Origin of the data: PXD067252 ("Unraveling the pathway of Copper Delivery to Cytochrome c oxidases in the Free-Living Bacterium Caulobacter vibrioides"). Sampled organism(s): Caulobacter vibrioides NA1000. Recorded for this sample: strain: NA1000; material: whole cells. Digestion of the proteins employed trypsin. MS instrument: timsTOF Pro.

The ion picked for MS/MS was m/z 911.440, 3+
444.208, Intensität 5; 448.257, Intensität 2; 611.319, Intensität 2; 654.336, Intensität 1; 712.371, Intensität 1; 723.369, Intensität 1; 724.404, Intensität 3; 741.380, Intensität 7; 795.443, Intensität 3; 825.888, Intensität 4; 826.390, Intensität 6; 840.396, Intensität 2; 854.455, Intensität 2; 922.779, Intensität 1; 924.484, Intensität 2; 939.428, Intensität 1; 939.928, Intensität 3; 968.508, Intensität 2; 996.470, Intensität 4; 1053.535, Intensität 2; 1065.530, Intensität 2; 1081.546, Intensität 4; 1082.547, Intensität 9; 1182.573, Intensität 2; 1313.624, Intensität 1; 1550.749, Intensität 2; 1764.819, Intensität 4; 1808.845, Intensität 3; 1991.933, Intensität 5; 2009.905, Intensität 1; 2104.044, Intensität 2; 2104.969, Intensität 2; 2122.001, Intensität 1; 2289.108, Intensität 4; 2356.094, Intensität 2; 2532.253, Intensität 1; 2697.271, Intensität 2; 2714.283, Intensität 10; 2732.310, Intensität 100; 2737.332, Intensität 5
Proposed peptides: {"AEKDPSILNNPQNEEEEALYAVMK": "99%"}
Modified residues: none
Chemical formula: C117H186N30O43S
Share of listed intensity explained: 87%
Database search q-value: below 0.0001
Protein match: Adenosylhomocysteinase (ahcY, Q9ABH0)
Position in protein: 143-166
Organism: Caulobacter vibrioides
Order not fixed by the main ion series: A1-E2, K3-D4, P5-I7, P11-Q12, N13-E14, V22-K24
Fragment assignments:
b4: 444.208
y4: 448.257
y5: 611.319
b12++: 654.336
b7-H2O: 723.369
y6: 724.404
b7: 741.380
y7: 795.443
y14++: 825.888
y14++ iso1: 826.390
b15++: 840.396
b8: 854.455
y8: 924.484
y16++: 939.928
b9: 968.508
y17++: 996.470
y9: 1053.535
b10-NH3: 1065.530
b10: 1082.547
y10: 1182.573
b14: 1550.749
y15: 1764.819
b16: 1808.845
y17: 1991.933
b19-NH3: 2104.969
b19: 2122.001
y20: 2289.108
b21: 2356.094
y22: 2532.253
prec: 2732.310